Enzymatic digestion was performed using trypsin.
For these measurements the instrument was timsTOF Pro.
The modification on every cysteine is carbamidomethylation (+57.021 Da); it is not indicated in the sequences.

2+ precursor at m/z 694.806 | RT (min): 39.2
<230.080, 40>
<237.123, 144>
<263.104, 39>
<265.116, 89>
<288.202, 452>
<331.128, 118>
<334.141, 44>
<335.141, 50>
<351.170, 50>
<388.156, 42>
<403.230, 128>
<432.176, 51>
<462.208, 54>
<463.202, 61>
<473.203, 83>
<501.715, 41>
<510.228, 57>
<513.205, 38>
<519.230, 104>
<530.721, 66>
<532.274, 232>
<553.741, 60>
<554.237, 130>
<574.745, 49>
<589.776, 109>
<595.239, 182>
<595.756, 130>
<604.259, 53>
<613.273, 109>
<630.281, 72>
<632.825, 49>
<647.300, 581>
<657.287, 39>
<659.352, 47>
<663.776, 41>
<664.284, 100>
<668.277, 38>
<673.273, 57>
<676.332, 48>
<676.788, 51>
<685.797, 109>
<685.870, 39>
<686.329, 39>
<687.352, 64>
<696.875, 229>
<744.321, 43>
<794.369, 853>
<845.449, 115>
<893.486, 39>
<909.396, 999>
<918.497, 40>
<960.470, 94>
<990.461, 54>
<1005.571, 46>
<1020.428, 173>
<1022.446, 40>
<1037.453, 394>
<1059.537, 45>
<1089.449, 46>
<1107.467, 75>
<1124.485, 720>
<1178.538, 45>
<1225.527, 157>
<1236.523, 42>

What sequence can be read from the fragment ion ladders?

The neutral mass calculated from the precursor m/z 694.806 and charge 2+ is 1387.597 Da.

y series | from C-terminus | start H2O + H+ (19.018):
y2 288.202: +269.184 = a mass that would fit L/I + R
y3 403.230: +115.028 = D
y4 532.274: +129.044 = E
y5 647.300: +115.026 = D
y6 794.369: +147.069 = F
y7 909.396: +115.027 = D
y8 1037.453: +128.057 = Q
y9 1124.485: +87.032 = S
y10 1225.527: +101.042 = T
Final y -> MH+: 163.08 = Y

We read the b series from the N-terminus, starting from a proton (1.007):
b2 265.116: +264.109 = a mass that would fit T + Y
b? 595.239: +330.123 = a stretch of undetermined residues

From these steps alone: YTSQDFDED[269.184 Da].

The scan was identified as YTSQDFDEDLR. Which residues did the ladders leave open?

LR accounts for the 269.184 gap (calc. 269.185).
Whole peptide: calculated 1387.589 Da, measured 1387.597.

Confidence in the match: 99%
Assignments:
288.202 → y2
403.230 → y3
532.274 → y4
647.300 → y5
794.369 → y6
909.396 → y7
1037.453 → y8
519.230 → y8²⁺
1124.485 → y9
1225.527 → y10
613.273 → y10²⁺
265.116 → b2
595.239 → b5
1020.428 → y8-NH3
510.228 → y8-H2O²⁺
1107.467 → y9-NH3
553.741 → y9-H2O²⁺
554.237 → y9-NH3²⁺
604.259 → y10-H2O²⁺
334.141 → b3-H2O
237.123 → a2
685.797 → prec-H2O²⁺
263.104 → int. DF